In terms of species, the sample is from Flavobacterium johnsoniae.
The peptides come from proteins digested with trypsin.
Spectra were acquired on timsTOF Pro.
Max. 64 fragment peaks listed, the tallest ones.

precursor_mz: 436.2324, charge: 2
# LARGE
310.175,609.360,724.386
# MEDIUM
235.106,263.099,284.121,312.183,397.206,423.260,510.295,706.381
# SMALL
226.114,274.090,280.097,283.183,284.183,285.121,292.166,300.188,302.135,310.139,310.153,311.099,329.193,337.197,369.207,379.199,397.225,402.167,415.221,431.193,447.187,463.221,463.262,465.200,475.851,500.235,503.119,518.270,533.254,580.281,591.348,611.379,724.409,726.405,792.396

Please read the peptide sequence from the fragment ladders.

The 2+ precursor at m/z 436.2324 corresponds to a neutral mass of 870.450 Da.

y series from the C-terminal end, starting value H2O + H+ (19.018):
y2 310.175: +291.157 = a gap, perhaps K + Y
y3 423.260: +113.085 = L/I
y4 510.295: +87.035 = S
y5 609.360: +99.065 = V
y6 724.386: +115.026 = D
From the final y ion to the whole peptide (MH+): 147.07 = F

Reading, N- to C-terminus: FDVSL<291.157> (unresolved stretches are given as masses). Any L could be I.

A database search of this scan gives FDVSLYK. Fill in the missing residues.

291.157: YK, 291.158 by calculation
The peptide's calculated mass is 870.449 Da.

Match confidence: firm
Marked peaks:
a2 235.106
b2 263.099
int. DVS-H2O 284.121
y2-H2O 292.166
int. DVS 302.135
y2 310.175
int. DVSL 415.221
y3 423.260
b4-H2O 431.193
y4 510.295
y5-H2O 591.348
y5 609.360
y6-H2O 706.381
y6 724.386